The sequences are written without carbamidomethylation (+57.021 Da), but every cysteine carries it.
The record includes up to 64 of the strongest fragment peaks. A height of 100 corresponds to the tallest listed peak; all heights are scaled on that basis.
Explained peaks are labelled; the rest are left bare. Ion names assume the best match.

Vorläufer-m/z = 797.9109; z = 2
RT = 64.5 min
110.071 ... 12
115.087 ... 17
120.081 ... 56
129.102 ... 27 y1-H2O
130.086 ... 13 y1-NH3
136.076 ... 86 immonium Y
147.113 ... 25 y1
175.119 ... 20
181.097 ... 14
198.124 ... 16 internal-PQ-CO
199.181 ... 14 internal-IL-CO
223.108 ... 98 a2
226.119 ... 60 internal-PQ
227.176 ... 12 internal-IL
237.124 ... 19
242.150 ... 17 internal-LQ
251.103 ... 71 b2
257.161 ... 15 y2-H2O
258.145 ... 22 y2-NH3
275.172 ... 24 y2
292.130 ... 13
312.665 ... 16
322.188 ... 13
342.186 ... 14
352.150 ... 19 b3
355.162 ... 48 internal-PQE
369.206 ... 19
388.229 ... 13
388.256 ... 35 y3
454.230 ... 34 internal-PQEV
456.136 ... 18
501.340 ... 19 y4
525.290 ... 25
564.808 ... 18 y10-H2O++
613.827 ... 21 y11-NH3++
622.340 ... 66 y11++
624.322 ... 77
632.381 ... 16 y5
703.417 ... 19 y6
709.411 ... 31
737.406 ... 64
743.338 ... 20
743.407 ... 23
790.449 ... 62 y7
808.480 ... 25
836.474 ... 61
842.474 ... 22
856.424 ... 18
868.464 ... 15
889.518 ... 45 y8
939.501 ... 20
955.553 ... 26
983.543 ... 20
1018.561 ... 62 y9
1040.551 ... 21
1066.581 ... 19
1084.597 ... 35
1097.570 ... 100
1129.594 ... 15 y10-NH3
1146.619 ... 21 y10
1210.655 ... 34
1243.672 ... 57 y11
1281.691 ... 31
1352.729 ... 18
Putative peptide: SYTPQEVSAMILQK [very high, 99%]
Error: +0.0 ppm; Backbone bonds with an ion: 12 of 13; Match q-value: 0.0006; From protein: Chaperone protein DnaK (dnaK, A0A857DFR9); Position in protein: 85-98; Measured neutral mass: 1593.807 Da
Probably co-isolated: RANPANIVFTYQGDGDLAAIGTAETIHAAAR, charge 4, m/z 796.91; its peaks: y1 175.119, b3 342.186, y4 388.229, y5 525.290, b6 624.322, b7 737.406, b8 836.474, y8 868.464, y9 939.501, b9 983.543, y10 1040.551, b10 1084.597, y11 1097.570, y12 1210.655, y13 1281.691, y14 1352.729

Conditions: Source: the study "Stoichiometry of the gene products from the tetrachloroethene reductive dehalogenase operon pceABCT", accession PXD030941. The sample under study is from Dehalobacter restrictus. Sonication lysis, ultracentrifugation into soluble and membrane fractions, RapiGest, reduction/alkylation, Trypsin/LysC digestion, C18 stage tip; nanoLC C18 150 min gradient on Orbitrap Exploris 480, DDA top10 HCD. Proteins were digested with trypsin. Fragmentation: HCD; instrument: Orbitrap Exploris 480.